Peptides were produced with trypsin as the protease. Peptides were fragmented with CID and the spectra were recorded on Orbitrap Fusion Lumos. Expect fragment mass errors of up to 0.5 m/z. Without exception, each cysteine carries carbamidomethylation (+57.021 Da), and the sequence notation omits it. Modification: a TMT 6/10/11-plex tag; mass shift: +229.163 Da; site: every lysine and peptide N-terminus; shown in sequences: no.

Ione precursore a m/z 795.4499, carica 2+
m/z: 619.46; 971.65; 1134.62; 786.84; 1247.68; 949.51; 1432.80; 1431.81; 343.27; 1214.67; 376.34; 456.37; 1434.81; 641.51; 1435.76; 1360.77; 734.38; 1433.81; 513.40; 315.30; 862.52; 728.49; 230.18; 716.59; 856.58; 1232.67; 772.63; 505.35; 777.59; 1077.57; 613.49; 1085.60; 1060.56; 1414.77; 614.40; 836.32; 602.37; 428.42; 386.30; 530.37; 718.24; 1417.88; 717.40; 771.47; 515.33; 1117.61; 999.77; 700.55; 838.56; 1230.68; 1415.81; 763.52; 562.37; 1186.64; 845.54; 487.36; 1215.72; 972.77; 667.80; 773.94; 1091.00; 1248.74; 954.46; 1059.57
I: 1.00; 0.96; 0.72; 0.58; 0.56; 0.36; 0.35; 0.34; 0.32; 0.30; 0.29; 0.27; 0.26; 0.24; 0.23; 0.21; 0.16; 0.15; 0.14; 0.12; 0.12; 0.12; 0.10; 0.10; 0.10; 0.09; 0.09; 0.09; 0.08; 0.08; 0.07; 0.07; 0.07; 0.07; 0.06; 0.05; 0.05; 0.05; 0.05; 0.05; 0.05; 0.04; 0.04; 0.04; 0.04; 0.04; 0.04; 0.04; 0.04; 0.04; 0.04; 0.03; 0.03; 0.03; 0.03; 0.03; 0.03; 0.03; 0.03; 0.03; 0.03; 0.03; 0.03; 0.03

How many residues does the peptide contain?
10 residues long.

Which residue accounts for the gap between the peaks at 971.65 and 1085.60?
The observed gap, 113.95, agrees with the residue mass of asparagine (N), 114.04.

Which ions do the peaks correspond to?
y1 376.34
y2 505.35
y3 619.46
y4 734.38
y5 862.52
y6 949.51
y7 1077.57
y8 1134.62
y9 1247.68
b1 343.27
b2 456.37
b3 513.40
b4 641.51
b5 728.49
b6 856.58
b7 971.65
b8 1085.60
b9 1214.67
y2-H2O 487.36
y3-NH3 602.37
y5-NH3 845.54
y7-H2O 1059.57
y7-NH3 1060.56
y7-H2O^2 530.37
y8-NH3 1117.61
y9-NH3 1230.68
b6-H2O 838.56
b7-NH3 954.46
a1 315.30
a2 428.42
a4 613.49
a5 700.55
a9 1186.64
parent-H2O^2 786.84
b7 13C 972.77
b9 13C 1215.72
y9 13C 1248.74

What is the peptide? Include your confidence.
LLGQSQDNEK
Match probability: 0.99
Alternatives: -